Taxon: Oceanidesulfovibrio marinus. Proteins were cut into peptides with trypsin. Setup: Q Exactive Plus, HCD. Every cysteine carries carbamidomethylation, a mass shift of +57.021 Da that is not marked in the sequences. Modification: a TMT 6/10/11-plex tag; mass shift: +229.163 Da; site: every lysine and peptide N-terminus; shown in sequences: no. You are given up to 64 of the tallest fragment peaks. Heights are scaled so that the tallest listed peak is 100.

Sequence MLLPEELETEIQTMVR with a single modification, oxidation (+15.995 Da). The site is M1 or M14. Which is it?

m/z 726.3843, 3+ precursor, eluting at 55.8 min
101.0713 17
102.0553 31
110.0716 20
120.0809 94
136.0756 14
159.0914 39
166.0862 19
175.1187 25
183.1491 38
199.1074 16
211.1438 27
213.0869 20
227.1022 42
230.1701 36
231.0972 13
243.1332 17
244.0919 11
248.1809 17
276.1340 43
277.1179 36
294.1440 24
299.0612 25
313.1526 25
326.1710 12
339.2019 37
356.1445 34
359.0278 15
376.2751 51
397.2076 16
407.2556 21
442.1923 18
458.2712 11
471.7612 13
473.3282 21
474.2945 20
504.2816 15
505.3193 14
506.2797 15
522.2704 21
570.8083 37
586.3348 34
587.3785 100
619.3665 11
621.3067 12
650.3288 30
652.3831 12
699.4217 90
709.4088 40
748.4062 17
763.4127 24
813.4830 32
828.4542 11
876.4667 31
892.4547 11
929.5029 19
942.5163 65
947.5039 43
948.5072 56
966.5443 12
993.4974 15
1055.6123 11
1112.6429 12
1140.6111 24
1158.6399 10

Looking at b3 at 587.3785, y5 at 650.3288 and b6 at 942.5163, the match is with M14, not with M1. The site of modification is M14; the peptide is MLLPEELETEIQTM(ox)VR.

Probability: 0.99
Fragment assignments:
mz,ion
101.0713,immonium Q
102.0553,immonium E
175.1187,y1
230.1701,cleaved tag
356.1445,int(PEE)
458.2712,y4-CH4SO
474.2945,b2
522.2704,y4
586.3348,y5-CH4SO
587.3785,b3
650.3288,y5
763.4127,y6
828.4542,y7-CH4SO
892.4547,y7
929.5029,y8-CH4SO
942.5163,b6
993.4974,y8